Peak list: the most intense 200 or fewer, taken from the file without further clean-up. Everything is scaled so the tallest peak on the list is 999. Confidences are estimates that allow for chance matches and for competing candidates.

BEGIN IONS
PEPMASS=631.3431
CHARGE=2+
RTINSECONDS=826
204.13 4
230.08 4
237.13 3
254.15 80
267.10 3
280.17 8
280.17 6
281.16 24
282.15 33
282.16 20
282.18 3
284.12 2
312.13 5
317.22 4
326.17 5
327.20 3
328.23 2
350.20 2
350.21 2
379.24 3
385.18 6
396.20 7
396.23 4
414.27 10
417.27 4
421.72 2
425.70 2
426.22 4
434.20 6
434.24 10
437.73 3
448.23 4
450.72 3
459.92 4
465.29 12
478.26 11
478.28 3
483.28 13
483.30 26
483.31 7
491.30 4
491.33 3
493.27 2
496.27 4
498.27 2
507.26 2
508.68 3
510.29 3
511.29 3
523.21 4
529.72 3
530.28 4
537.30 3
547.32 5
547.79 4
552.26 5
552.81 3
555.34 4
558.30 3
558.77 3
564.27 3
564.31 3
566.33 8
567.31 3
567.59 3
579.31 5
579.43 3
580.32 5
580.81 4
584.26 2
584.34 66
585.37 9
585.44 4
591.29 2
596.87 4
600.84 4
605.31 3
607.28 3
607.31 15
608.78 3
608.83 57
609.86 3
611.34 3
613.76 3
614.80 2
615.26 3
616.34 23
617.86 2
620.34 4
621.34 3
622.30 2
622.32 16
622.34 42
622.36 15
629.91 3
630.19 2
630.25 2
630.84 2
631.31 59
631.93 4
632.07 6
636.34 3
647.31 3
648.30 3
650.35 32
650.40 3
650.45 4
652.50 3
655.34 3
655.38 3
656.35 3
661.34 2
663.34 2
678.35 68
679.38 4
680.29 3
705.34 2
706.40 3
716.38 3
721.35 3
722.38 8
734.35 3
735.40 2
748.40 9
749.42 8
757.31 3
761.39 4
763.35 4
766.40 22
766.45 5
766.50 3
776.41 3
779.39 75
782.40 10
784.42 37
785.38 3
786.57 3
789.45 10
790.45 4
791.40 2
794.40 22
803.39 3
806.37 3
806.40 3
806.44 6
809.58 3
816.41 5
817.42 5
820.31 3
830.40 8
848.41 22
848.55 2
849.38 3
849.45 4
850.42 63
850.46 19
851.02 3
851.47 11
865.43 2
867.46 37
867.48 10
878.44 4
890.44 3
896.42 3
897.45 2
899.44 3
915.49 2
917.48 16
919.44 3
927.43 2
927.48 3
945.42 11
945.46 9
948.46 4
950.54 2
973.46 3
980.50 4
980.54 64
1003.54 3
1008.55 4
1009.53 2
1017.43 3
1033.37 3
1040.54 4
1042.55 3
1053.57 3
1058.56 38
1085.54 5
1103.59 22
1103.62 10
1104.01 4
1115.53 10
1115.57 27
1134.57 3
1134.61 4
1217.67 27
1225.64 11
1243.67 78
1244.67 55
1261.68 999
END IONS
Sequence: QLLAGTAESMLK [80%]
Fragment assignments:
478.26	y4
607.31	y5
678.35	y6
779.39	y7
567.31	y11++
483.30	b5
584.34	b6
655.38	b7
784.42	b8
1115.57	b11
761.39	y7-H2O
890.44	y9-NH3
558.30	y11-H2O++
465.29	b5-H2O
566.33	b6-H2O
766.40	b8-H2O
622.34	precursor-H2O++
1261.68	precursor

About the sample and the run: Organism(s): Oryza sativa. Proteolysis was carried out with trypsin. The instrument in this experiment was autoflex; ions were fragmented by CID.